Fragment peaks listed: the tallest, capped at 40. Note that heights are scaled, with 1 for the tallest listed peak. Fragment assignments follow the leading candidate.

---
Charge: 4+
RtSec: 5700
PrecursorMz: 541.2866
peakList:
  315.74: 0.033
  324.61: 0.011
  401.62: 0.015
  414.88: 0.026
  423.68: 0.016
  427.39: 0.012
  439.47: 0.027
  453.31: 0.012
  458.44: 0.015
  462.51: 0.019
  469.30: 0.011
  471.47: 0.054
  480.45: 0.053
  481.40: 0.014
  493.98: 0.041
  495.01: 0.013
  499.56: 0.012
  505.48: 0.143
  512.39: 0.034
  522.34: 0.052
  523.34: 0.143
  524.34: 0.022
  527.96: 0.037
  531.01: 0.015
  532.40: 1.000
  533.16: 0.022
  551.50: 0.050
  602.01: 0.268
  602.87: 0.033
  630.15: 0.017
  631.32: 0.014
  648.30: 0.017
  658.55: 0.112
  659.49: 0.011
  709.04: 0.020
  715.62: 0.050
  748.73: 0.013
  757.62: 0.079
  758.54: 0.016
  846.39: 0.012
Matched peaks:
602.01,y10^2 or b12-H2O^2
658.55,y12^2
Assignment: AVFSILNTGGFLGTFADYIR
Estimated confidence: 90%
Also possible: QKEFDPTITDASLSLPSRR at M+1 (5%)
Monoisotopic mass: 2161.1208 Da; Matched intensity: 15%; From protein: Mas-related G-protein coupled receptor member F (MRGPRF, Q96AM1); Taxon: Homo sapiens

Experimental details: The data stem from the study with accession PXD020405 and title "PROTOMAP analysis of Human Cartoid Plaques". The sample was obtained from Homo sapiens. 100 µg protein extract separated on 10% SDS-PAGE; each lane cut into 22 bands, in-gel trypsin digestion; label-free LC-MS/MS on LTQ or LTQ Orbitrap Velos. Sample conditions: material: carotid atherosclerotic plaque tissue; clinical group: carotid atherosclerosis; method: SDS-PAGE in-gel tryptic digest, label-free LC-MS/MS; fraction: gel band 7. Digestion: trypsin. MS2 fragmentation method: CID. Fragments were measured at unit resolution, so match them within 0.5 m/z.